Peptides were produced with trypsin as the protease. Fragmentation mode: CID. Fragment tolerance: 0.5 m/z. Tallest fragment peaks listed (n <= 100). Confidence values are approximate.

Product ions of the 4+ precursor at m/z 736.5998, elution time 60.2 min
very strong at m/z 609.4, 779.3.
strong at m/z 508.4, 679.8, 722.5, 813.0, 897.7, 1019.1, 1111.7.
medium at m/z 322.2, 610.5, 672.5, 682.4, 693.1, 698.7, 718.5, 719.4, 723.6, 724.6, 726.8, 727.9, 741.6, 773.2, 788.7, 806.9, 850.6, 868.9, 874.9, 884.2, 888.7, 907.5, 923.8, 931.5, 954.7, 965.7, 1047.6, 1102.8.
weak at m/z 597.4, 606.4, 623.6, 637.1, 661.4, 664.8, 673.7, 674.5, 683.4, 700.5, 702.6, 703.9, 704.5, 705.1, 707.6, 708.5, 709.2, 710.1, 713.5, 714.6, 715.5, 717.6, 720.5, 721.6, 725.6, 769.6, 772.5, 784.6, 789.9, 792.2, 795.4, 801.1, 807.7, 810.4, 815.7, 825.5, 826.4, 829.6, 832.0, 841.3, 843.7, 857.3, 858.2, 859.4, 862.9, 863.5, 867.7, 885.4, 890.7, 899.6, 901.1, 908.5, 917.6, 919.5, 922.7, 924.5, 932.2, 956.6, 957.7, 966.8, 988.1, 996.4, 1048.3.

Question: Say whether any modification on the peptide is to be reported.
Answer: No.

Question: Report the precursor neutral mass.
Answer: 2942.370 Da, obtained as 4 × (m/z − 1.00728).

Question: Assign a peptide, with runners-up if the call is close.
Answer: ITHADGGSETIELNHSMNEGQITWFR
Probability: 99%

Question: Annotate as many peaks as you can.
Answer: 322.2 [y2+], 508.4 [y3+], 609.4 [y4+], 610.5 [y4+ isotope], 679.8 [b19+++], 698.7 [b20+++], 704.5 [y5-H2O+], 722.5 [y5+], 723.6 [y5+ isotope], 779.3 [b22+++], 813.0 [b23+++], 874.9 [b24+++], 897.7 [b17++], 954.7 [b18++], 1019.1 [b19++], 1111.7 [b21++]

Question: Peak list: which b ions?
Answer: b17, b18, b19, b20, b21, b22, b23 and b24.